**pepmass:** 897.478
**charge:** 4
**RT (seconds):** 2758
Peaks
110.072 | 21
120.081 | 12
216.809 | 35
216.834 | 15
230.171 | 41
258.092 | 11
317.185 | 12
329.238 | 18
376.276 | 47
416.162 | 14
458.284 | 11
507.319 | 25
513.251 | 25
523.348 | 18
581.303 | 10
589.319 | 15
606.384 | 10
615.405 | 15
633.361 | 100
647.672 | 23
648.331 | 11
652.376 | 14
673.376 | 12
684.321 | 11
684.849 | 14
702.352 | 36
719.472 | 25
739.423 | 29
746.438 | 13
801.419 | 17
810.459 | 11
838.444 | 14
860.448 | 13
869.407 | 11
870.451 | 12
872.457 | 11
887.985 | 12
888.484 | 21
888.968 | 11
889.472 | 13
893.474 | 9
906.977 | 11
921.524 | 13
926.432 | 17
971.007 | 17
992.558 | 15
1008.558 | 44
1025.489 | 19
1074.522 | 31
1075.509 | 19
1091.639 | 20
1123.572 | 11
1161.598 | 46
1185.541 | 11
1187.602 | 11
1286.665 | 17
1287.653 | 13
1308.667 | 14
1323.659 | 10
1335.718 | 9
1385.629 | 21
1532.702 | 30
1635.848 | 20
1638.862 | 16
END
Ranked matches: {"[TMT6plex]-FPDHTLSHGFPPLHQPLLAEDPTASEFK[TMT6plex]": "high, 90%"}
Elemental formula: C161[13C]8H250N38[15N]2O46
Monoisotopic mass: 3585.8662 Da
Explained intensity: 31%
Bond coverage: 12 of 27
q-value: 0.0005
Residues whose order the peaks leave open: F1-D3, H4-F10, P11-L13, P16-L18, A19-E20, P22-T23, S25-E26
Assignments: 110.072 = imm(H), 120.081 = imm(F), 230.171 = tag ion, 376.276 = y_1+, 523.348 = y_2+, 589.319 = b_3+, 647.672 = b_15+++, 684.849 = b_10++, 739.423 = y_4+, 810.459 = y_5+, 838.444 = b_13++, 860.448 = b_21+++, 887.985 = y_14++, 888.484 = y_14++ 13C, 906.977 = b_14++, 971.007 = b_15++, 1008.558 = y_7+, 1123.572 = y_8+, 1323.659 = y_10+
Apparently also in the isolation window: [TMT6plex]-VEEDVASDLVMK[TMT6plex] (2+, m/z 896.99): 458.284 = b_2+, 507.319 = y_2+, 606.384 = y_3+, 702.352 = b_4+, 719.472 = y_4+, 801.419 = b_5+, 872.457 = b_6+, 921.524 = y_6+, 1074.522 = b_8+, 1091.639 = y_8+, 1187.602 = b_9+, 1286.665 = b_10+

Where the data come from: The sample was sourced from Rattus norvegicus. The sample was digested using trypsin. Acquisition: HCD on Q Exactive HF.